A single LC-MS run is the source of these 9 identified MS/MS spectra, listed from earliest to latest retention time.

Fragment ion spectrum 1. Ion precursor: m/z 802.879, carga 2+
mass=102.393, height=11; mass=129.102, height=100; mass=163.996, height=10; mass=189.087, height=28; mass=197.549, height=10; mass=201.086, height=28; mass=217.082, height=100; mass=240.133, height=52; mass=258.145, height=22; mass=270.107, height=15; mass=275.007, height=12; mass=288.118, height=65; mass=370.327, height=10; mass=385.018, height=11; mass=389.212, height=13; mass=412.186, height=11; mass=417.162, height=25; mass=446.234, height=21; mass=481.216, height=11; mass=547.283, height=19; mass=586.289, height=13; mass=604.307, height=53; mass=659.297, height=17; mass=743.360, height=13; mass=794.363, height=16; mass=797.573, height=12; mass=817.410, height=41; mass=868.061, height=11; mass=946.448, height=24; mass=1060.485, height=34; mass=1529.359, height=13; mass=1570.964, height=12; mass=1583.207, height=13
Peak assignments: 129.10: y1-H2O, 189.09: a2, 201.09: int(EA), 217.08: b2, 258.15: y2-NH3, 270.11: b3-H2O, 288.12: b3, 389.21: y3, 417.16: b4, 446.23: y4, 547.28: y5, 586.29: y6-H2O, 604.31: y6, 659.30: b6, 743.36: y8-NH3, 794.36: p-NH3^2, 817.41: y9, 946.45: y10, 1060.49: y11
Putative peptide: SEAEKNEGGVGTGNQK
Confidence: 0.99
PTMs: none
Cleavages seen: 10 of 15
Residues the ladder does not order: S1-E2, G8-V10, N14-K16

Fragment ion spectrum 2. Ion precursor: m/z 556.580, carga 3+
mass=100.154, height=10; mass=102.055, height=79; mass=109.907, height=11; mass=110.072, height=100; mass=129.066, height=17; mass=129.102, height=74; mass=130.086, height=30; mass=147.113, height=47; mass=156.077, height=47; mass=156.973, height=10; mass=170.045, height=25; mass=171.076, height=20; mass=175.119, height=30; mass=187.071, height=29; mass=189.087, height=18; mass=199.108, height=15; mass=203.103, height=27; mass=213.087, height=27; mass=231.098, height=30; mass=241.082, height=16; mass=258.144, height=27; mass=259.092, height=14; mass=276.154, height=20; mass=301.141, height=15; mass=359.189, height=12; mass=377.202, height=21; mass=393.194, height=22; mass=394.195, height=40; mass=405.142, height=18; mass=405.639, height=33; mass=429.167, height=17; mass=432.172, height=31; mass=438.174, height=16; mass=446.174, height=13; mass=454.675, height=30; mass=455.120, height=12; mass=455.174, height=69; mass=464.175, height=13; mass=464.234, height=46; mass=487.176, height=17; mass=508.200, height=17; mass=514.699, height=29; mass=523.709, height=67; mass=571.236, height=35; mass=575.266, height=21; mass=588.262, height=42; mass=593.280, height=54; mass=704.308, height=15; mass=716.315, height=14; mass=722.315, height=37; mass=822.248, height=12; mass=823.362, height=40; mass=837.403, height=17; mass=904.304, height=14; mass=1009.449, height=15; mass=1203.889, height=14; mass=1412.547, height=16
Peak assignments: 102.06: immonium E, 129.10: y1-H2O, 130.09: y1-NH3, 147.11: y1, 199.11: b2-NH3, 258.14: y2-H2O, 276.15: y2, 359.19: y3-H2O, 377.20: y3, 464.23: y4, 571.24: b5-NH3, 575.27: y5-H2O, 588.26: b5, 593.28: y5, 704.31: y6-H2O, 716.32: b7, 722.32: y6, 823.36: y7, 1009.45: y9
Putative peptide: KSEENAGETEESTEK
Confidence: 0.99
PTMs: none
Cleavages seen: 10 of 14
Residues the ladder does not order: K1-N5

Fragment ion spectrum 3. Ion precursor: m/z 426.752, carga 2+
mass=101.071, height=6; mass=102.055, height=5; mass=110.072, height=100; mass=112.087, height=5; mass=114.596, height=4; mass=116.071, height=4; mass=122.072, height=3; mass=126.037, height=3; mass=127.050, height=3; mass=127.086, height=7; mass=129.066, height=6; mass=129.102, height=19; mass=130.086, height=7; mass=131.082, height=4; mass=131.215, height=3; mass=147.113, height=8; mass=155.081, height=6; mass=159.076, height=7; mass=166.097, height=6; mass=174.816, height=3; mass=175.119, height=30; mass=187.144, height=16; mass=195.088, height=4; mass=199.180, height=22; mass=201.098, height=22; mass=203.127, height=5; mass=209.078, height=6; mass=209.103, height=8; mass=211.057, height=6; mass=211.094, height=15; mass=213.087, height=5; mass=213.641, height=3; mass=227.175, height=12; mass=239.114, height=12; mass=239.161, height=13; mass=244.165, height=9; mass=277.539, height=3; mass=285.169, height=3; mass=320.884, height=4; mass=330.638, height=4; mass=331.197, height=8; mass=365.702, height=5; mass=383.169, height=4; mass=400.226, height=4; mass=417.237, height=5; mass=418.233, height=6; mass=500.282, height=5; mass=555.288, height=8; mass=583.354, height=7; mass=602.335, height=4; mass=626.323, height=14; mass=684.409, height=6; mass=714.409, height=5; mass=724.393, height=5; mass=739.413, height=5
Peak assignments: 110.07: immonium H, 129.10: y1-H2O, 130.09: y1-NH3, 147.11: y1, 199.18: a2, 209.10: int(AH), 227.18: b2, 244.17: y2, 331.20: y3, 383.17: int(AHSS), 418.23: y4, 555.29: y5, 626.32: y6, 739.41: y7
Putative peptide: LLAHSSPK
Confidence: 0.90
Also possible: ILAHSSPK (0.05)
PTMs: none
Cleavages seen: 7 of 7
Residues the ladder does not order: none

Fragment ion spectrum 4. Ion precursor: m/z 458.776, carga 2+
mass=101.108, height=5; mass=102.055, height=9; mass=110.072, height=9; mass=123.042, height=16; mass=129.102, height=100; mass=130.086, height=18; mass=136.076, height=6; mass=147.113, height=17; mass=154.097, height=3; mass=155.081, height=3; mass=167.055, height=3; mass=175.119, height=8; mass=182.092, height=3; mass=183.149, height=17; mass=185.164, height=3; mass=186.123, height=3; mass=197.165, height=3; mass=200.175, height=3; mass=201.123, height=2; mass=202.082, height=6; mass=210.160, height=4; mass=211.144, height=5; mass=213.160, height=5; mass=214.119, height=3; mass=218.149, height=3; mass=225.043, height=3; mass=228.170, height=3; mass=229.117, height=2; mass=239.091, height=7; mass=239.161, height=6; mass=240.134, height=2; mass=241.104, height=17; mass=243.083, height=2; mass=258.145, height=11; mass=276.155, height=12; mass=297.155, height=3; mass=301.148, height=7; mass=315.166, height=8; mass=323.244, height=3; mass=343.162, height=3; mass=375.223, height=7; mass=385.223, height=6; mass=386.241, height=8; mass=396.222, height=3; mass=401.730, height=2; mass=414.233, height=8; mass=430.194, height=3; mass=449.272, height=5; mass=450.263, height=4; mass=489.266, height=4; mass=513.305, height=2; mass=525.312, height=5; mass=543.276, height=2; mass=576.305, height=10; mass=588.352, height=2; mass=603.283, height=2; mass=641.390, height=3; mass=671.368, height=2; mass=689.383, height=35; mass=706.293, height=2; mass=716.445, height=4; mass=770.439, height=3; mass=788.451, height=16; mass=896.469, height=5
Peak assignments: 101.11: a1, 102.06: immonium E, 129.10: y1-H2O, 130.09: y1-NH3, 147.11: y1, 200.18: a2, 210.16: b2-H2O, 211.14: b2-NH3, 228.17: b2, 258.15: y2-H2O, 276.16: y2, 297.16: int(LSN-H2O), 301.15: int(SNV), 315.17: int(LSN), 323.24: b3-H2O, 343.16: int(NVE), 375.22: y3, 414.23: int(VLSN), 430.19: int(SNVE), 450.26: p-NH3^2, 489.27: y4, 671.37: y6-H2O, 689.38: y6, 770.44: b7, 788.45: y7
Putative peptide: KVLSNVEK
Confidence: 0.99
PTMs: none
Cleavages seen: 6 of 7
Species: Arabidopsis thaliana
Residues the ladder does not order: L3-S4

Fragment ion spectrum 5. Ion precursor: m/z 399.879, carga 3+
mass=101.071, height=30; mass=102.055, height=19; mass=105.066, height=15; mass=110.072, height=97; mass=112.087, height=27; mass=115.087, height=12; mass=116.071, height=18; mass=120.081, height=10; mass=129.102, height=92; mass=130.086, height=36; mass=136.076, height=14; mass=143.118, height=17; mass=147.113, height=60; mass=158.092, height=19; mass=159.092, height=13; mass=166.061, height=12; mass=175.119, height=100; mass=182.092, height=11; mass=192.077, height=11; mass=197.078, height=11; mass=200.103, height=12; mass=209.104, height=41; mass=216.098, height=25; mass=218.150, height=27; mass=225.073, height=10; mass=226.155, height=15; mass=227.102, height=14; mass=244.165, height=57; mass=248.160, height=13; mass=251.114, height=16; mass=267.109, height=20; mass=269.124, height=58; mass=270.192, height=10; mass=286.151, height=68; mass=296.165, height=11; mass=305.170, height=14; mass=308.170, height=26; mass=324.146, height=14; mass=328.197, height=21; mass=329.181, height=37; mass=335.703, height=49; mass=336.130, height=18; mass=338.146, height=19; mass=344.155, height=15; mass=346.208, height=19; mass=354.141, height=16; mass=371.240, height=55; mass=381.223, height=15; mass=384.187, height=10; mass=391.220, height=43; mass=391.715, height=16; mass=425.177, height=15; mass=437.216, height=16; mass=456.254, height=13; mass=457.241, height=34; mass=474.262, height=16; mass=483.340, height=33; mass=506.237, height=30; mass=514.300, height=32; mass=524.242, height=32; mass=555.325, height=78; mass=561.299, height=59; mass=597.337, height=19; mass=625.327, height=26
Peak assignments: 101.07: immonium Q, 102.06: immonium E, 110.07: immonium H, 129.10: y1-H2O, 130.09: y1-NH3, 143.12: a2, 147.11: y1, 218.15: y2, 308.17: b3, 328.20: y3-H2O, 329.18: y3-NH3, 336.13: int(HES-H2O), 338.15: int(AHE), 344.16: int(SQQ), 346.21: y3, 354.14: int(HES), 425.18: int(AHES), 437.22: b4, 456.25: y4-H2O, 457.24: y4-NH3, 474.26: y4, 506.24: b5-H2O, 524.24: b5, 561.30: y5
Putative peptide: VAHESISQQAK
Confidence: 0.99
PTMs: none
Cleavages seen: 8 of 10
Residues the ladder does not order: V1-H3

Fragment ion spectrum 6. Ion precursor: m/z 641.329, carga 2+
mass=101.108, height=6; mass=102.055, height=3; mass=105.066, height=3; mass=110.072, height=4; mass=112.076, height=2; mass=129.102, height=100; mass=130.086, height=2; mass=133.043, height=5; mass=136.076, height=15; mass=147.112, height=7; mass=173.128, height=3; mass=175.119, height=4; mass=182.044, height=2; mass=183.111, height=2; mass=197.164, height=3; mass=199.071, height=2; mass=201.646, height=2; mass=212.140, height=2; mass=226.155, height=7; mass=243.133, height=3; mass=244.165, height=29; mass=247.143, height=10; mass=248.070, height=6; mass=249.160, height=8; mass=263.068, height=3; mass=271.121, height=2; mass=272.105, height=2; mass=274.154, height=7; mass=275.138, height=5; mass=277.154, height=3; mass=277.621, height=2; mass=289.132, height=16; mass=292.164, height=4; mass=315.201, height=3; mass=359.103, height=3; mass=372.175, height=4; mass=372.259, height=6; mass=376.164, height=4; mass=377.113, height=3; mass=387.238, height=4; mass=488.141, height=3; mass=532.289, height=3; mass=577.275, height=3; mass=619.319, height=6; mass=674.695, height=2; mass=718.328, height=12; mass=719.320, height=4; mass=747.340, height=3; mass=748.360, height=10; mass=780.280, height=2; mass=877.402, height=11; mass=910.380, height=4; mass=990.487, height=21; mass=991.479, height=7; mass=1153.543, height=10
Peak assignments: 101.11: a1, 102.06: immonium E, 129.10: y1-H2O, 130.09: y1-NH3, 133.04: immonium C(cam), 136.08: immonium Y, 147.11: y1, 226.16: y2-H2O, 244.17: y2, 274.15: b2-H2O, 275.14: b2-NH3, 292.16: b2, 359.10: int(ESC[Carbamidomethyl]-H2O), 372.18: int(LEE), 372.26: y3, 376.16: int(SC[Carbamidomethyl]K), 377.11: int(ESC[Carbamidomethyl]), 387.24: b3-H2O, 532.29: y4, 577.28: y9^2, 619.32: y5, 748.36: y6, 877.40: y7, 910.38: b7, 990.49: y8, 1153.54: y9
Putative peptide: KYLEESC[Carbamidomethyl]KPK
Confidence: 0.99
PTMs: carbamidomethylation on C7
Cleavages seen: 9 of 9
Residues the ladder does not order: none

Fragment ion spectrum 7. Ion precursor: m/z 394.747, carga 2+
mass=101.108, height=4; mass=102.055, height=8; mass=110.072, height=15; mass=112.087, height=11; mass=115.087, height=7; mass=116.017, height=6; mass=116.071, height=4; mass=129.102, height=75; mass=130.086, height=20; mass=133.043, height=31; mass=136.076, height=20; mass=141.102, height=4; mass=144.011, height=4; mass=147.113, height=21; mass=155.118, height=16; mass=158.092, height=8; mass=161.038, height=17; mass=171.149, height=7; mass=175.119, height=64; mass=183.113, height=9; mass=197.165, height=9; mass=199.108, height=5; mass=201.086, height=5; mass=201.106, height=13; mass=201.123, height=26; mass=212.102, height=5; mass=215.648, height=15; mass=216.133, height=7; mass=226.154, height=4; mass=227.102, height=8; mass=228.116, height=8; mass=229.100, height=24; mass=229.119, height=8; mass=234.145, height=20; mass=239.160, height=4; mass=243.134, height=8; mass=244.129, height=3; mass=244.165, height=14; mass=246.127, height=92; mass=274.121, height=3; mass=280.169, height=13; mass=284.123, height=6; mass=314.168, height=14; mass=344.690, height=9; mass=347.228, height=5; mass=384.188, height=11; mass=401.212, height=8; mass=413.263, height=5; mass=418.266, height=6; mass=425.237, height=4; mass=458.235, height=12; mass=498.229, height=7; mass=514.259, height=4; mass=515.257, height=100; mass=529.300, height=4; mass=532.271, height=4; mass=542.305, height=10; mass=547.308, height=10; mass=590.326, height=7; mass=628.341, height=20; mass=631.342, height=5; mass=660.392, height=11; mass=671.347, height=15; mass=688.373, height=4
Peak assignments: 101.11: a1, 102.06: immonium E, 129.10: y1-H2O, 130.09: y1-NH3, 147.11: y1, 201.12: y4-NH3^2, 216.13: y2-H2O, 234.15: y2, 347.23: y3, 418.27: y4, 425.24: b4-NH3, 529.30: y5-H2O, 547.31: y5, 660.39: y6
Putative peptide: KLEALSK
Confidence: 0.85
Also possible: KIEALSK (0.05)
PTMs: none
Cleavages seen: 6 of 6
Residues the ladder does not order: none
Likely interfering peptide: C[Carbamidomethyl]LGGPER, charge 2, m/z 394.69; its peaks: 175.12: y1, 274.12: b2, 401.21: y3, 458.24: y4, 515.26: y5, 628.34: y6

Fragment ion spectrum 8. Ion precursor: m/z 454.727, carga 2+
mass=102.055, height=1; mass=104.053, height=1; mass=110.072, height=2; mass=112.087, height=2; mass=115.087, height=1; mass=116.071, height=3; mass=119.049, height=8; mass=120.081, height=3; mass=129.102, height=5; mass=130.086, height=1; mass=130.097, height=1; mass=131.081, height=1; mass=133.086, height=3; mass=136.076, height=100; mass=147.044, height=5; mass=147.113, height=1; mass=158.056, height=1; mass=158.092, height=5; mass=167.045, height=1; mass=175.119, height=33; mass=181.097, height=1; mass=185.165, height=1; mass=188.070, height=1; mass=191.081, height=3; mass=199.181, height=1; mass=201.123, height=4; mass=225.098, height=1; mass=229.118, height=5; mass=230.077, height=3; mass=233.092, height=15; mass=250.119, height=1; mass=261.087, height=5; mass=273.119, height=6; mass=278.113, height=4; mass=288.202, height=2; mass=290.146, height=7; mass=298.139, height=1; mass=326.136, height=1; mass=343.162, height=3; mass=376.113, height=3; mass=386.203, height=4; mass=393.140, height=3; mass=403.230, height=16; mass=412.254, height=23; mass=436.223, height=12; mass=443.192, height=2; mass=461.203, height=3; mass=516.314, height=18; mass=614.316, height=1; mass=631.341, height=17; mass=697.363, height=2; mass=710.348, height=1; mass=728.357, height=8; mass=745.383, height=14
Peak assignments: 112.09: immonium R-NH3, 136.08: immonium Y, 158.09: y1-NH3, 175.12: y1, 201.12: int(DL-CO), 229.12: int(DL), 230.08: int(ND), 250.12: a2, 261.09: b2-NH3, 273.12: y2-NH3, 278.11: b2, 290.15: y2, 343.16: int(NDL), 376.11: b3-NH3, 386.20: y3-NH3, 393.14: b3, 403.23: y3, 516.31: y4, 614.32: y5-NH3, 631.34: y5, 728.36: y6-NH3, 745.38: y6
Putative peptide: YNDLLDR
Confidence: 0.99
PTMs: none
Cleavages seen: 6 of 6
Residues the ladder does not order: none

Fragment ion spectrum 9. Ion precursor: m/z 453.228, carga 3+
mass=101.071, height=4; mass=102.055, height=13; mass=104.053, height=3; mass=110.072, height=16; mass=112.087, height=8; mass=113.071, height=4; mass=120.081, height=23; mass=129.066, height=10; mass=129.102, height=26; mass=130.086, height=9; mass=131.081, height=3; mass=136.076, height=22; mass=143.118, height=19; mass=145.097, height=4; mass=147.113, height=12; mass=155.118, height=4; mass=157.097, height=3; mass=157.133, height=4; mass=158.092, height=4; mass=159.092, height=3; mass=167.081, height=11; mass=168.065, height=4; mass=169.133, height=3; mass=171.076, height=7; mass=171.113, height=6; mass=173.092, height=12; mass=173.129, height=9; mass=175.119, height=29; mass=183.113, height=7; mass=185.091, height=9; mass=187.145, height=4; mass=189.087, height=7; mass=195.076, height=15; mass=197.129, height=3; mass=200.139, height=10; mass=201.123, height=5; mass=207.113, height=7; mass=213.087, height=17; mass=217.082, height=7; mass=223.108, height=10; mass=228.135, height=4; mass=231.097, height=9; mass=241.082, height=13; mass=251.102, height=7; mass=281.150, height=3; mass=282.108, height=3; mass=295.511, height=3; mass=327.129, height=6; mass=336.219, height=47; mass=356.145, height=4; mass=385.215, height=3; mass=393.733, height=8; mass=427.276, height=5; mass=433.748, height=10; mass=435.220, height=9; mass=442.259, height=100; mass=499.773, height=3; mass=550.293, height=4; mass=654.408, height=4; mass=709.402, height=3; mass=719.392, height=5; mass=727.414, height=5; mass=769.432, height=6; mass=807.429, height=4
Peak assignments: 102.06: a1, 112.09: immonium R-NH3, 158.09: y1-NH3, 175.12: y1, 185.09: int(DP-CO), 189.09: int(TD-CO), 200.14: int(NI-CO), 213.09: int(DP), 217.08: int(TD), 228.14: int(NI), 231.10: a2, 241.08: b2-H2O, 327.13: int(PDN), 336.22: y5^2, 385.22: y6-NH3^2, 393.73: y6^2, 427.28: y3-NH3, 433.75: y7-NH3^2, 442.26: y7^2, 499.77: y8^2, 550.29: y9^2, 654.41: y5-NH3, 709.40: int(PDNILR), 769.43: y6-NH3
Putative peptide: EETDPDNILRR
Confidence: 0.99
PTMs: none
Cleavages seen: 6 of 10
Residues the ladder does not order: N7-R10

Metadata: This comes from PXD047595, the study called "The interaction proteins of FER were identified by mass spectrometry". The biological source of the sample is Arabidopsis thaliana. Conditions of this sample: genotype: FER-GFP transgenic; treatment: FER-GFP pull-down. Enzyme used for proteolysis: trypsin. Instrument: Q Exactive Plus, HCD.